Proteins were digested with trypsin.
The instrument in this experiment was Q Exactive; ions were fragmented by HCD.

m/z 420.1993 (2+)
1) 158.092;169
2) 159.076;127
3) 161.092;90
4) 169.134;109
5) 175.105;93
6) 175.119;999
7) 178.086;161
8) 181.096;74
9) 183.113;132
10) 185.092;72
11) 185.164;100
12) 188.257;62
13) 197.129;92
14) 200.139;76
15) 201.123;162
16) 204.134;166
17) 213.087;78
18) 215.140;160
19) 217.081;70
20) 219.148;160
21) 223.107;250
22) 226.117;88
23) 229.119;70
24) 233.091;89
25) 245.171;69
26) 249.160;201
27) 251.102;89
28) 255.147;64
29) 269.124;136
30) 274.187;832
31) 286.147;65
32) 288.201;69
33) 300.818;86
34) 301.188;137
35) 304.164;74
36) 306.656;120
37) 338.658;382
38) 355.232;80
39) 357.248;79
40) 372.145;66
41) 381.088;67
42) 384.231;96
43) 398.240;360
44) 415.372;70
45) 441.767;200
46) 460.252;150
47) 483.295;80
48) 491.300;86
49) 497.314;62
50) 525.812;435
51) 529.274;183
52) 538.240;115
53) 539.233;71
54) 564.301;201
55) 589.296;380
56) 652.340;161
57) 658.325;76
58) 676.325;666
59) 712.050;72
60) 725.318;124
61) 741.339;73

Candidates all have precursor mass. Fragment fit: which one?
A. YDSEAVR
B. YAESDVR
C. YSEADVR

C, namely YSEADVR. Looking at matched b and y ions, we get 3 for A, 3 for B and 6 for C.

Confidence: high, 99%
Peak assignments: {"175.119": "y1", "274.187": "y2", "676.325": "y6", "589.296": "y5", "223.107": "a2", "158.092": "y1-NH3", "460.252": "y4", "251.102": "b2", "233.091": "b2-H2O", "286.147": "y5-H2O++"}